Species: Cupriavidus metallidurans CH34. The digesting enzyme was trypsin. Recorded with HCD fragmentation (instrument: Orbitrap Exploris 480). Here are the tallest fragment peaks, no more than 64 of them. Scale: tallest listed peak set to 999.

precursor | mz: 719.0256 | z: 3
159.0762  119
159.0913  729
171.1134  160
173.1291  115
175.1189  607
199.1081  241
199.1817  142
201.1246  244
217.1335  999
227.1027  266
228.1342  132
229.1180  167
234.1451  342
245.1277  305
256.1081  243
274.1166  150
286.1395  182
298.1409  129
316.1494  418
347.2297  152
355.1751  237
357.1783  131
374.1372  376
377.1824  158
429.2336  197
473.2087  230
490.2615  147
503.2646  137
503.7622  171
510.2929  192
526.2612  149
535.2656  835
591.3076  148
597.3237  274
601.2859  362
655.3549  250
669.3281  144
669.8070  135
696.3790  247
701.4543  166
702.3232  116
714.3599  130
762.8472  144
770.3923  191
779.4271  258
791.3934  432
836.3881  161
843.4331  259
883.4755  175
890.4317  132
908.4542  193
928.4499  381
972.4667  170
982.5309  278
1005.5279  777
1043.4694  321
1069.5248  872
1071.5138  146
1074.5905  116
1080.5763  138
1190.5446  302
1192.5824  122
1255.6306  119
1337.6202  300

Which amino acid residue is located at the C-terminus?
Residue: lysine (K).

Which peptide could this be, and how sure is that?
{"GDLSDLIWSVPEM(ox)VSYLSK": "very high, 99%"}

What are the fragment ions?
1069.5248,y(9)+
535.2656,y(9)++
1005.5279,y(9)-CH4SO+
159.0913,imm(W)
316.1494,int. DLS
374.1372,int. PEM(ox)
601.2859,b(6)+
234.1451,y(2)+
597.3237,y(5)+
843.4331,y(7)+
779.4271,y(7)-CH4SO+
473.2087,int. VPEM(ox)
429.2336,int. LSDL
510.2929,y(4)+
286.1395,b(3)+
503.7622,y(9)-CH4SO++ 13C
972.4667,y(8)+
347.2297,y(3)+
526.2612,y(9)-H2O++
503.2646,y(9)-CH4SO++
714.3599,b(7)+
298.1409,int. DLS-H2O
1255.6306,y(11)+